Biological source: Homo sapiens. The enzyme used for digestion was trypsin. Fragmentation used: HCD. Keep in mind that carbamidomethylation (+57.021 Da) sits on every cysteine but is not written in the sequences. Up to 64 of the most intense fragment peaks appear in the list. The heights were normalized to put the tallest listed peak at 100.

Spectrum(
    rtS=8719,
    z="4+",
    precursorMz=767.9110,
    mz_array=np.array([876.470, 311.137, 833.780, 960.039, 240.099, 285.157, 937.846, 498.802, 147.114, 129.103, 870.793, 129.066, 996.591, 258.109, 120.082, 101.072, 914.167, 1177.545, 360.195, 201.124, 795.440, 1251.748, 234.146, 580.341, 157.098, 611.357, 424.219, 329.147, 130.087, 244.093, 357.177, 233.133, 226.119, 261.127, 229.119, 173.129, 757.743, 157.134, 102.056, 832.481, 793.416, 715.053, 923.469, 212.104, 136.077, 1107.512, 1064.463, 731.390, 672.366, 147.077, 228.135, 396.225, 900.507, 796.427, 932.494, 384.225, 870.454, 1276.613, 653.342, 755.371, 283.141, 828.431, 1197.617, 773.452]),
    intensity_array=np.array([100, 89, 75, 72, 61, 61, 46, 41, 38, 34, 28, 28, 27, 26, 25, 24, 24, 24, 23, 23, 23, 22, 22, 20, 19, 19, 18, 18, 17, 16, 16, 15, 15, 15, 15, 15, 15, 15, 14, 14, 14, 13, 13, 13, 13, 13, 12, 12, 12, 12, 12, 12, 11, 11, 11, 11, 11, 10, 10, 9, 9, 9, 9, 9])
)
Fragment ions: y1 +K at 147.114 | y2 +S at 234.146 | y10²⁺ at 580.341 | y17³⁺ at 672.366 | y18³⁺ +Q at 715.053 | y19³⁺ +Q at 757.743 | y20³⁺ +L at 795.440 | y21³⁺ +D at 833.780 | y22³⁺ +Q at 876.470 | y23³⁺ +L at 914.167 | y24³⁺ +A at 937.846 | b2 +EQ at 258.109 | b3 +A at 329.147 | y1-H2O at 129.103 | y1-NH3 at 130.087 | b2-H2O at 240.099 | b3-H2O at 311.137 | b4-H2O at 424.219 | a1 at 102.056 | internal-LS-CO at 173.129 | internal-LS at 201.124 | internal-LN at 228.135 | internal-DL at 229.119 | internal-QD at 244.093 | internal-LQD at 357.177 | immonium Q at 101.072
Candidates, best first:
- EQALQDLQQQRQLNTDLELRATELSK (90%)
Modified residues: none
Elemental formula: C128H218N40O47
Theoretical neutral mass: 3067.5898 Da
Cleavages seen: 11 of 25
Protein match: Early endosome antigen 1 (EEA1, Q15075)
Taxon: Homo sapiens
Order taken from the database: E1-Q2, Q10-D16, L17-L24